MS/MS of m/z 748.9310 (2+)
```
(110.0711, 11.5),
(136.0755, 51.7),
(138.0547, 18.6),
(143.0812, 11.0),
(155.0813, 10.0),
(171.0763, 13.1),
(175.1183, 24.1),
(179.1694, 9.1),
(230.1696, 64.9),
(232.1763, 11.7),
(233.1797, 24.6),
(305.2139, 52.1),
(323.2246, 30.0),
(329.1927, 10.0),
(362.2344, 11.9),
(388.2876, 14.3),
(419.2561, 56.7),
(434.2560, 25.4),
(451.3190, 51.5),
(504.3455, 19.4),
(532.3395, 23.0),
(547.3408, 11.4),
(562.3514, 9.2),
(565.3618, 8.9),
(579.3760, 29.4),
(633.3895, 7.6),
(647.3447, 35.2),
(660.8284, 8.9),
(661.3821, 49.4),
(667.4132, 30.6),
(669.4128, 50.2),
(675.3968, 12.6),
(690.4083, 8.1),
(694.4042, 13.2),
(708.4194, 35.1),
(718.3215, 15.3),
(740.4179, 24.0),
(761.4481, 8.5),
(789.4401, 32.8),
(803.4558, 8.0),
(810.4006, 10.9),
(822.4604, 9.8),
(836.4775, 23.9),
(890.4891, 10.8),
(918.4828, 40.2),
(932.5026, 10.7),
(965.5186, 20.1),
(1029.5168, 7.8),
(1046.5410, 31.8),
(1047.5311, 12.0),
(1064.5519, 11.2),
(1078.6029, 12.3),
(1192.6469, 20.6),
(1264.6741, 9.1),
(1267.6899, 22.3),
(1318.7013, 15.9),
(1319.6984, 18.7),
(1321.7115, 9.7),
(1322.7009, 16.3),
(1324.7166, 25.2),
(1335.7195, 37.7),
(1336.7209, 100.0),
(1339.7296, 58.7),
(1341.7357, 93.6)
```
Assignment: [+304.2071]-ELQQENK[+304.2071] [0.90]
Modified residues: a TMTpro tag on the N-terminus and a TMTpro tag on K7 | Elemental formula: C52[13C]14H111N13[15N]4O21 | Calculated monoisotopic mass: 1495.8492 Da | Precursor mass error: -1.1 ppm | Intensity explained: 17% | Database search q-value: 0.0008 | Order taken from the database: none
What each peak is: 305.2139 -> tag ion, 451.3190 -> y1, 1046.5410 -> b6, 434.2560 -> b1, 740.4179 -> prec-NH3^2, 694.4042 -> y3, 675.3968 -> b3, 547.3408 -> b2, 932.5026 -> b5, 822.4604 -> y4, 565.3618 -> y2, 803.4558 -> b4, 1029.5168 -> b6-NH3

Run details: Sampled organism(s): Homo sapiens. Protein cleavage by trypsin. Spectra were recorded on Orbitrap Exploris 480 using HCD fragmentation.